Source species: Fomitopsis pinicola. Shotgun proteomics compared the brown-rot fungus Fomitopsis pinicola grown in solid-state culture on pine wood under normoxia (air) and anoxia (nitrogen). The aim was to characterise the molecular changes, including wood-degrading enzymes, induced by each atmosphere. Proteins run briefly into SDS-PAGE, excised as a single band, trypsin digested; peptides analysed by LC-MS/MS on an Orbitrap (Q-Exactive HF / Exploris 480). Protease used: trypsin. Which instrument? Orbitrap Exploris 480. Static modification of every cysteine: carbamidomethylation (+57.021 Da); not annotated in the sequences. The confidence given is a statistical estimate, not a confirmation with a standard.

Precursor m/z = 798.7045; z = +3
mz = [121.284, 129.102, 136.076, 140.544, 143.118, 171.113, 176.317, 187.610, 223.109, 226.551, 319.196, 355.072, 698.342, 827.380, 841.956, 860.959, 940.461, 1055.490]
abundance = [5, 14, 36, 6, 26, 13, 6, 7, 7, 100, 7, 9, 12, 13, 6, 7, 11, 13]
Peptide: AVDGEKPTYGASYDLESYEATK (0.90)
Monoisotopic mass: 2393.0911 Da
Error: +0.3 ppm
Matched intensity: 49%
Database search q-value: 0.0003
Neutral mass: 2393.092 Da
Residues whose order the peaks leave open: A1-V2, D3-Y13, S17-E19, A20-K22
Fragment annotation: 129.102: y1-H2O, 136.076: imm(Y), 143.118: a2, 171.113: b2, 319.196: y3, 698.342: y6, 827.380: y7, 940.461: y8, 1055.490: y9